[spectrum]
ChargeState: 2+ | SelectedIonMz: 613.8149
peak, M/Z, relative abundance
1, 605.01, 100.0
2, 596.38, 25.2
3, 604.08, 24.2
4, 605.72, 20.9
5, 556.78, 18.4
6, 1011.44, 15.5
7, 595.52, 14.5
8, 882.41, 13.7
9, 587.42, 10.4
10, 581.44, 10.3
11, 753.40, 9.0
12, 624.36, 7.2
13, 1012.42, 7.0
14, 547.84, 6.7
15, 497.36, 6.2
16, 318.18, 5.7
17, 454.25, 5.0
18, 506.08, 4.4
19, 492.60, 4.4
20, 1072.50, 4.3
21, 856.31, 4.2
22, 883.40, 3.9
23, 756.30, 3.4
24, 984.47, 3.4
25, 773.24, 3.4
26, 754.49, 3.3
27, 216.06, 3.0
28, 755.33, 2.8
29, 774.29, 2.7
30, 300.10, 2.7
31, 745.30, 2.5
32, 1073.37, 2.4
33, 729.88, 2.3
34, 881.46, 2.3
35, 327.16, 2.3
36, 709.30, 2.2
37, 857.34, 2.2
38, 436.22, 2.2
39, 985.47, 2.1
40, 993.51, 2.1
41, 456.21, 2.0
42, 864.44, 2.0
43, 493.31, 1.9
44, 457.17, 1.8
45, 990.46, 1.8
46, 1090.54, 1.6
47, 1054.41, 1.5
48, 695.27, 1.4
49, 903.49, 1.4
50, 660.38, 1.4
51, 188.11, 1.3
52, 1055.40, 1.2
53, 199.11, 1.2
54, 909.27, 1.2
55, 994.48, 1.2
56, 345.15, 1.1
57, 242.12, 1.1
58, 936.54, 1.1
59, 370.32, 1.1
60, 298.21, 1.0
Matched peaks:
216.06,b2
300.10,y2-H2O
318.18,y2
327.16,b3-H2O
436.22,y3-H2O
454.25,y3
556.78,y9++
605.01,prec-H2O++
605.72,prec-NH3++
624.36,y5
745.30,a7
753.40,y6
754.49,y6 isotope
756.30,b7-NH3
773.24,b7
881.46,a8
882.41,y7
883.40,y7 isotope
993.51,y8-H2O
1011.44,y8
1012.42,y8 isotope
1072.50,b9
1073.37,b9 isotope
Matches:
* NTEEEGLK[Label:13C(6)15N(2)]YK[Label:13C(6)15N(2)], 99%
Modified residues: a heavy SILAC label on K8 and a heavy SILAC label on K10
Elemental formula: C40[13C]12H83N9[15N]4O20
Calculated mass: 1225.6161 Da
Precursor mass error: -0.7 ppm
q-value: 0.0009
Protein: Bcl-2-associated transcription factor 1 (BCLAF1, Q9NYF8)
Position in protein: 430-439
Observed mass: 1225.615 Da

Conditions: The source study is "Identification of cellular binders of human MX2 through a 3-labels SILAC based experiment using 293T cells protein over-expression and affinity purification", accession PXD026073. Biological source: Homo sapiens. Sample conditions: strain: 293T; material: cell lysate; extract: streptavidin affinity purification. The digesting enzyme was trypsin. Recorded on LTQ Orbitrap Velos. Fragment tolerance: 0.5 m/z.